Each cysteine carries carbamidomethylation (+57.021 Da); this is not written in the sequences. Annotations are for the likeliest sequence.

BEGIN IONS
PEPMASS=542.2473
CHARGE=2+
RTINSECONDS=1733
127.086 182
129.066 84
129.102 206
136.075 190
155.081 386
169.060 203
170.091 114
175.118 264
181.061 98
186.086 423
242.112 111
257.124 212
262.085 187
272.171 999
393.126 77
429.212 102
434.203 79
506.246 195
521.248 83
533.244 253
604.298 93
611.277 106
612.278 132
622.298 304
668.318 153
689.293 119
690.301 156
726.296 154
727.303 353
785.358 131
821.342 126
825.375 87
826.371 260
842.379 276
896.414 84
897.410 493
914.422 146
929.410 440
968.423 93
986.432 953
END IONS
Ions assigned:
y(1)	175.12
y(4)	521.25
y(5)	622.30
y(6)	785.36
y(7)	842.38
y(8)	929.41
y(9)	986.43
b(2)	155.08
b(3)	242.11
y(9)-H2O	968.42
a(2)	127.09
precursor-H2O++	533.24
imm Y	136.08
Hits:
1) PGSGYTNTMR (secure, 98%)
Formula: C44H70N14O16S
Calculated mass: 1082.4815 Da
Matched intensity: 40%
Bond coverage: 7 of 9
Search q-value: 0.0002
Observed mass: 1082.480 Da
Residues the ladder does not order: N7-M9

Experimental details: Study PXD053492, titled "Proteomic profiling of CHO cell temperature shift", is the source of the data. Sample: Cricetulus griseus. Experimental condition: strain: CHO-K1 (monoclonal antibody producing); material: cells; medium: SFM-II; treatment: temperature shift to 31 °C. Proteolysis: trypsin. Mass spectrometer Orbitrap Eclipse, fragmentation HCD.